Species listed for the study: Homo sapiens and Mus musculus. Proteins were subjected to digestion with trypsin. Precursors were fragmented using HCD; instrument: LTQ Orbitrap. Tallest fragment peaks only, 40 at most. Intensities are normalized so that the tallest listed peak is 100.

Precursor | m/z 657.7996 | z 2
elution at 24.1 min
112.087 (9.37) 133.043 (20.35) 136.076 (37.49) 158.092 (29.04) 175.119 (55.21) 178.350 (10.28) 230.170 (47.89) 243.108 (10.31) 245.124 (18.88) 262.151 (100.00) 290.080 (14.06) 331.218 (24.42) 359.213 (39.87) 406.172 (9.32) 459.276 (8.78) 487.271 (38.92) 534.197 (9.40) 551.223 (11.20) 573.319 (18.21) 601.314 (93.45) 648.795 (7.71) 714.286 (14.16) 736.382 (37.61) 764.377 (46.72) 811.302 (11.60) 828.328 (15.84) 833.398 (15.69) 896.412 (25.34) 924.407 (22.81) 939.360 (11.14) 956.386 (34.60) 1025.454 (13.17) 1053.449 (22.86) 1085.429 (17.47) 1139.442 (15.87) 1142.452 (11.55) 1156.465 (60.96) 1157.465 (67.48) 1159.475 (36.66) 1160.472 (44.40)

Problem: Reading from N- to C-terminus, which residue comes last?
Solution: Arginine, symbol R.

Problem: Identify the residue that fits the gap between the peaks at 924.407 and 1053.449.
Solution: The residue matching the gap of 129.042 is glutamate (E), residue mass 129.043.

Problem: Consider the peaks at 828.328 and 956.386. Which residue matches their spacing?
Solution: That is a gap of 128.058, so it matches glutamine (Q) (residue mass 128.059).

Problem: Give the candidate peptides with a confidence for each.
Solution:
1) [TMT6plex]-EQNYC[Carbamidomethyl]ESR (99%)

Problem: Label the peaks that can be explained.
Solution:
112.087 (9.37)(immonium R-NH3) 133.043 (20.35)(immonium C(cam)) 136.076 (37.49)(immonium Y) 158.092 (29.04)(y1-NH3) 175.119 (55.21)(y1) 178.350 (10.28)(?) 230.170 (47.89)(tag ion) 243.108 (10.31)(internal QN) 245.124 (18.88)(y2-NH3) 262.151 (100.00)(y2) 290.080 (14.06)(internal C[Carbamidomethyl]E) 331.218 (24.42)(a1) 359.213 (39.87)(b1) 406.172 (9.32)(internal QNY) 459.276 (8.78)(a2) 487.271 (38.92)(b2) 534.197 (9.40)(y4-NH3) 551.223 (11.20)(y4) 573.319 (18.21)(a3) 601.314 (93.45)(b3) 648.795 (7.71)(parent-H2O(2+)) 714.286 (14.16)(y5) 736.382 (37.61)(a4) 764.377 (46.72)(b4) 811.302 (11.60)(y6-NH3) 828.328 (15.84)(y6) 833.398 (15.69)(?) 896.412 (25.34)(a5) 924.407 (22.81)(b5) 939.360 (11.14)(y7-NH3) 956.386 (34.60)(y7) 1025.454 (13.17)(a6) 1053.449 (22.86)(b6) 1085.429 (17.47)(?) 1139.442 (15.87)(?) 1142.452 (11.55)(?) 1156.465 (60.96)(?) 1157.465 (67.48)(?) 1159.475 (36.66)(?) 1160.472 (44.40)(?)

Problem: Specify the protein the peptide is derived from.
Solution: Golgi to ER traffic protein 4 homolog (GET4, Q7L5D6, Homo sapiens), residues 156 to 163; the same sequence is also encoded elsewhere (other genes: 1).